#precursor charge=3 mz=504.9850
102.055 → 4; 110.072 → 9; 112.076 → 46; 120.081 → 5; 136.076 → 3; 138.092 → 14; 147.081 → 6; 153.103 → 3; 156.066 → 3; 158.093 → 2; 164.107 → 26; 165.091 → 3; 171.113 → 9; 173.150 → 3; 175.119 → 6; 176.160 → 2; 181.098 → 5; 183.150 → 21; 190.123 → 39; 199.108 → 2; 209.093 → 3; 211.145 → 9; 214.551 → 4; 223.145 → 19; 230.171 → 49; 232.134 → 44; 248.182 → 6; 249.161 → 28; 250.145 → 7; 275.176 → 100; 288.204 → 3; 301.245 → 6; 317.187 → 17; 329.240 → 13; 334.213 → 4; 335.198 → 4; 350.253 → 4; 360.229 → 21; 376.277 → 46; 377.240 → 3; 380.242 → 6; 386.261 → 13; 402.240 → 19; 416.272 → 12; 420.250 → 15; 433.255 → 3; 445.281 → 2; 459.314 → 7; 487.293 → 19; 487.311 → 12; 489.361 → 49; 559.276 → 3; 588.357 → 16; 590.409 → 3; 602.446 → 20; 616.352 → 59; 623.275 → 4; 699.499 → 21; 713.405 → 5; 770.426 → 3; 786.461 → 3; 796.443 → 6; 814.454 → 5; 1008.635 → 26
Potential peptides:
1) [TMT6plex]-VSAEPTPLLK[TMT6plex], near certain, 99%
Modifications: a TMT 6/10/11-plex tag on the N-terminus and a TMT 6/10/11-plex tag on K10 | Chemical formula: C64[13C]8H123N13[15N]2O19 | Monoisotopic mass: 1511.9329 Da | Precursor mass error: +0.2 ppm | Share of listed intensity explained: 39% | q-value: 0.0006 | Species: Homo sapiens
Annotation:
102.055  immonium E
230.171  intact tag
301.245  a1
329.240  b1
350.253  y4²⁺
376.277  y1
416.272  b2
459.314  a3
487.311  b3
489.361  y2
588.357  a4
602.446  y3
616.352  b4
699.499  y4
713.405  b5
786.461  a6
796.443  b6-H2O
814.454  b6
1008.635  y7-H2O

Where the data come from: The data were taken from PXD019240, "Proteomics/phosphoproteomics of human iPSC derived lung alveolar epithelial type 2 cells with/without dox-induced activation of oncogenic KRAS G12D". Sample organism: Homo sapiens. Conditions of this sample: strain: iPSC line with NKX2-1 GFP and SFTPC tdTomato reporters; material: iPSC-derived alveolar epithelial type 2 cells; genotype: doxycycline-inducible KRAS G12D in AAVS1; extract: whole proteome; tmt mix: doxycycline vs vehicle. Proteolytic enzyme: trypsin. Measured on Q Exactive HF-X. Fragment peaks have been charge-reduced to 1+ wherever their charge could be determined.